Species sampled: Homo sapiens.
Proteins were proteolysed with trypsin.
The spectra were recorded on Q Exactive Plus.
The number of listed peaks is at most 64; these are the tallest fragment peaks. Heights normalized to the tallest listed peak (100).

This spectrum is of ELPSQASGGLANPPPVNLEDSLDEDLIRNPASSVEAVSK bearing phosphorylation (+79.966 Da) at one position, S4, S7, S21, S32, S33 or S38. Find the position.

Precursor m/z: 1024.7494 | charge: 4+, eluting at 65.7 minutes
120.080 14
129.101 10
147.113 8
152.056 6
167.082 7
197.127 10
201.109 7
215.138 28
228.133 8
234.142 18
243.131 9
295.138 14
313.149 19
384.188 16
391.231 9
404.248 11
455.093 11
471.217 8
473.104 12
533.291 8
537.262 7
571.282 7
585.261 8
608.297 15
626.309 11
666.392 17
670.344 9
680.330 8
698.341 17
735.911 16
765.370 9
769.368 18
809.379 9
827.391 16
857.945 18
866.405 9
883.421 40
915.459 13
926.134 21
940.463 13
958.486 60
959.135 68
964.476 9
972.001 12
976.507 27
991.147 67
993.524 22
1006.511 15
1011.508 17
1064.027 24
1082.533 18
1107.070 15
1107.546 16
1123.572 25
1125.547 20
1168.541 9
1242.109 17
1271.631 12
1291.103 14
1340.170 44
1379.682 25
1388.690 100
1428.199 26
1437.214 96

The assignment to S21 agrees with y14²⁺ at 735.911, y16²⁺ at 857.945 and y17²⁺ at 915.459, while the assignment to S32 does not. Evidence: y14²⁺ at 735.911, y16²⁺ at 857.945 and y17²⁺ at 915.459. Fits S21. Does not fit S33. Fits S21, not S7: y27³⁺ at 991.147, b11 at 1011.508 and b12 at 1125.547. Modified at S21: ELPSQASGGLANPPPVNLEDS[Phospho]LDEDLIRNPASSVEAVSK.

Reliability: 0.99
Identified fragments: 147.113 [y1], 234.142 [y2], 404.248 [y4], 533.291 [y5], 735.911 [y14²⁺], 857.945 [y16²⁺], 915.459 [y17²⁺], 972.001 [y18²⁺], 1291.103 [y23²⁺], 991.147 [y27³⁺], 243.131 [b2], 626.309 [b6], 827.391 [b9], 940.463 [b10], 1011.508 [b11], 1125.547 [b12], 129.101 [y1-H2O], 1006.511 [y19-H3PO4²⁺], 1064.027 [y20-H3PO4²⁺], 1168.541 [y21-H2O²⁺], 1242.109 [y23-H3PO4²⁺], 1340.170 [y25-H3PO4²⁺], 1388.690 [y26-H3PO4²⁺], 1437.214 [y27-H3PO4²⁺], 537.262 [b5-H2O], 608.297 [b6-H2O], 809.379 [b9-H2O], 1107.546 [b12-H2O], 215.138 [a2], 197.127 [internal-PV], 228.133 [internal-NL], 295.138 [internal-PSQ-H2O], 313.149 [internal-PSQ], 384.188 [internal-PSQA], 391.231 [internal-PPPV], 471.217 [internal-PSQAS]